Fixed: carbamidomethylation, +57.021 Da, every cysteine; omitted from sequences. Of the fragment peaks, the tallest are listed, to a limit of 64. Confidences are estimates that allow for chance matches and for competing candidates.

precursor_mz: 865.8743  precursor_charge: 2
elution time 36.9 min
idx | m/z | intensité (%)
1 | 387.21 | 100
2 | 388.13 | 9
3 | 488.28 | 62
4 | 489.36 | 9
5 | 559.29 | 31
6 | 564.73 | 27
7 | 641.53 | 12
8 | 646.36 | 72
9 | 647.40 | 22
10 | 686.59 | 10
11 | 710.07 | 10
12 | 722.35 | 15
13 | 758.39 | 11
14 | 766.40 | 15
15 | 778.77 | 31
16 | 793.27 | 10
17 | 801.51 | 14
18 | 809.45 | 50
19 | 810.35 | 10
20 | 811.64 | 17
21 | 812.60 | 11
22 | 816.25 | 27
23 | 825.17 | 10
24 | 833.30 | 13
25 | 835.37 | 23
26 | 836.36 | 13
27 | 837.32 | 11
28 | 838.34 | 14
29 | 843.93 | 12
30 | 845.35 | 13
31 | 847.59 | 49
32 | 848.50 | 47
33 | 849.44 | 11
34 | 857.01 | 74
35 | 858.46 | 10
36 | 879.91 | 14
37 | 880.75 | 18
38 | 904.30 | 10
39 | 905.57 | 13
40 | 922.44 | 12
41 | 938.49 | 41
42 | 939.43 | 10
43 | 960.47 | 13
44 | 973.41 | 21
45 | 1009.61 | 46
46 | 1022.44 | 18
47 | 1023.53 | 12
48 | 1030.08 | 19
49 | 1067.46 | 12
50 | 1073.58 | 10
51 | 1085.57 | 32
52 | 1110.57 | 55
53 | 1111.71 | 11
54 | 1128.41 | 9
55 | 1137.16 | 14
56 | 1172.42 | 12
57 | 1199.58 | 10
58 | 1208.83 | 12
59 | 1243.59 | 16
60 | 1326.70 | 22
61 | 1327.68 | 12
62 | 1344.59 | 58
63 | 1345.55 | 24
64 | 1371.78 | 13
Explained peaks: 387.21 -> y3 | 857.01 -> precursor-H2O(2+) | 646.36 -> y6 | 488.28 -> y4 | 1344.59 -> b12 | 1110.57 -> y10 | 809.45 -> y7 | 1009.61 -> y9 | 938.49 -> y8 | 1085.57 -> b9 | 559.29 -> y5 | 1345.55 -> b12 isotope | 647.40 -> y6 isotope | 1243.59 -> b11 | 722.35 -> b6 | 1172.42 -> b10 | 1067.46 -> b9-H2O | 922.44 -> b8 | 1111.71 -> y10 isotope | 686.59 -> y12(2+) | 810.35 -> y7 isotope | 793.27 -> b7 | 939.43 -> y8 isotope | 489.36 -> y4 isotope | 388.13 -> y3 isotope
Shortlist:
1) MDINM(+15.99)TAEYSATPDR [probable]
2) M(+15.99)DINMTAEYSATPDR [outside chance]
Chemical formula: C70H111N19O28S2; Monoisotopic mass: 1729.7287 Da; Share of listed intensity explained: 56%; Backbone bonds with an ion: 9 of 14; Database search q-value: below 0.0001

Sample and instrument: The sample was sourced from Cutibacterium granulosum DSM 20700. Digestion was done with trypsin. Instrument = Orbitrap Fusion Lumos; fragmentation = CID. Fragments were measured at unit resolution, so match them within 0.5 m/z.